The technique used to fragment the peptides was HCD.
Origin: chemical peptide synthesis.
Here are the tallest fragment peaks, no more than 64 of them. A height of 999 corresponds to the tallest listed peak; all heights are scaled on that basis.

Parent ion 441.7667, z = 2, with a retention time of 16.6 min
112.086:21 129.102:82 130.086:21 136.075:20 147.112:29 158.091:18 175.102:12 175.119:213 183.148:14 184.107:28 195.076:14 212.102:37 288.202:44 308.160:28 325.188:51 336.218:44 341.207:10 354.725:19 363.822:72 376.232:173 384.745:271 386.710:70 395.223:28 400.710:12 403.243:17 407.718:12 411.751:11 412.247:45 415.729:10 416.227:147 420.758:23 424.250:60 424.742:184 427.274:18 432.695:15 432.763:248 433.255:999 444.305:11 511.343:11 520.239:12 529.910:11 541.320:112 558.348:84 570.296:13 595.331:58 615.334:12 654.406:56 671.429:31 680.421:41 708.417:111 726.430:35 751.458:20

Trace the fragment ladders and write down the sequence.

Precursor neutral mass is 881.519 Da (m/z 441.7667, charge state 2+).

y fragments, read from the C-terminus, starting with one water and one proton (19.018):
y1 175.119: +156.101 = R
y2 288.202: +113.083 = L/I
y3 444.305: +156.103 = R
y4 558.348: +114.043 = N
y5 671.429: +113.081 = L/I
From the final y ion to the whole peptide (MH+): 211.10 = a gap (could be N + P, in either order)

For the b series, read from the N-terminus and start from a proton (1.007):
b2 212.102: +211.095 = a gap (could be N + P, in either order)
b3 325.188: +113.086 = L/I
b5 595.331: +270.143 = a gap (could be N + R, in either order)
b6 708.417: +113.086 = L/I
Final b -> MH+ less water: 156.10 = R

Sequence with mass gaps: (211.095 Da)LNRLR. Leu and Ile weigh the same, so both are written L.

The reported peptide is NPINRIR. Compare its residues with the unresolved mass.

Gap 211.095 -> NP (211.096)
The peptide's calculated mass is 881.520 Da.

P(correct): 0.99
Peaks accounted for: p-NH3^2+ (433.255) | y6^2+ (384.745) | p-H2O^2+ (432.763) | y1 (175.119) | y6-NH3^2+ (376.232) | y4-NH3 (541.320) | b6 (708.417) | y4 (558.348) | b5 (595.331) | y5-NH3 (654.406) | b3 (325.188) | y2 (288.202) | y5^2+ (336.218) | a6 (680.421) | b2 (212.102) | y5 (671.429) | a2 (184.107) | b3-NH3 (308.160) | imm. R-NH3 (112.086) | y6-NH3 (751.458) | y3-NH3 (427.274) | y1-NH3 (158.091) | b2-NH3 (195.076) | y3 (444.305)